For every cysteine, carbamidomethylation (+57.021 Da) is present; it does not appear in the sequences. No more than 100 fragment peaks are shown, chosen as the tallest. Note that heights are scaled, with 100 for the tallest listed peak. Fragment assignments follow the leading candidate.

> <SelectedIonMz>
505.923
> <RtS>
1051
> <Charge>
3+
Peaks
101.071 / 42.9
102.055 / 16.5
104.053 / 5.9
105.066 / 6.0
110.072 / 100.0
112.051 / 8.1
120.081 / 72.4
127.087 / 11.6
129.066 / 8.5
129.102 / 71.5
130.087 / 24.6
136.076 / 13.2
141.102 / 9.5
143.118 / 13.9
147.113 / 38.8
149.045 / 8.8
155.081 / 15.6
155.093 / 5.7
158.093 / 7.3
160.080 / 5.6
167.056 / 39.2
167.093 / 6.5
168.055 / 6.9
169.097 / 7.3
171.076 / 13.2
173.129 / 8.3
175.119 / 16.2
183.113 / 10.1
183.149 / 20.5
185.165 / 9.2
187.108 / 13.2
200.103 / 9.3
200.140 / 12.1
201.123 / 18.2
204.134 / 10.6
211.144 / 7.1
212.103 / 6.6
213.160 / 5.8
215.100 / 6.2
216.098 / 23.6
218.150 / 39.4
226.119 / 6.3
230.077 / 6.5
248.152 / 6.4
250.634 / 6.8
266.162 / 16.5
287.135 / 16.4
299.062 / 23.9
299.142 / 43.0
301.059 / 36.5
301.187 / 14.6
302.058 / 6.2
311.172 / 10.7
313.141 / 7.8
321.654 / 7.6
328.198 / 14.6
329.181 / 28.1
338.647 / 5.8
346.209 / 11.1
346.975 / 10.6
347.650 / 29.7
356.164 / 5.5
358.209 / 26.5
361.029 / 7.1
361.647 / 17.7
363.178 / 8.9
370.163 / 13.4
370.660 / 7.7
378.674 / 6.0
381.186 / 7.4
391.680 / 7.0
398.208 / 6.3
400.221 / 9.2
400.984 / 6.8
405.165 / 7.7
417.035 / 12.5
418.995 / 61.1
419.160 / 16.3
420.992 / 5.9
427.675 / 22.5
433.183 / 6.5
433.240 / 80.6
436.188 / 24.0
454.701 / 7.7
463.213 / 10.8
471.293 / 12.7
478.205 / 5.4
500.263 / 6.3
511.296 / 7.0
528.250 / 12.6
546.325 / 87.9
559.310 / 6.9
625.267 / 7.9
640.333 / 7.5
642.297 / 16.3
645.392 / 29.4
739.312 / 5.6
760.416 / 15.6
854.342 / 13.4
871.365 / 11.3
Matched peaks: 147.11 [y1+ +K], 218.15 [y2+ +A], 346.21 [y3+ +Q], 433.24 [y4+ +S], 546.33 [y5+ +L], 645.39 [y6+ +V], 760.42 [y7+ +D], 266.16 [b2+ +HK], 381.19 [b3+ +D], 642.30 [b5+ +FN], 321.65 [b5++], 378.67 [b6++ +N], 871.37 [b7+ +D], 436.19 [b7++], 129.10 [y1-H2O+], 130.09 [y1-NH3+], 200.14 [y2-H2O+], 201.12 [y2-NH3+], 328.20 [y3-H2O+], 329.18 [y3-NH3+], 248.15 [b2-H2O+], 363.18 [b3-H2O+], 625.27 [b5-NH3+], 313.14 [b5-NH3++], 739.31 [b6-NH3+], 370.16 [b6-NH3++], 854.34 [b7-NH3+], 427.68 [b7-NH3++], 185.17 [int. VL-CO], 187.11 [int. DV-CO], 200.10 [int. QA], 213.16 [int. VL], 215.10 [int. DV], 216.10 [int. SQ], 230.08 [int. ND], 287.14 [int. SQA], 400.22 [int. LSQA], 101.07 [imm Q], 110.07 [imm H], 120.08 [imm F]
Peptide call: HKDFNNDVLSQAK 99%
Modifications: none
Intensity explained: 56%
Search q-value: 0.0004
Measured neutral mass: 1514.747 Da

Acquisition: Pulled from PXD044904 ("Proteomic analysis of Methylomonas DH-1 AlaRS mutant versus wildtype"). The sample derives from Methylomonas sp. Recorded for this sample: strain: DH-1; material: cells; medium: nitrate mineral salts medium with 20% methane. The digesting enzyme was trypsin. Precursors were fragmented using HCD; instrument: Q Exactive Plus.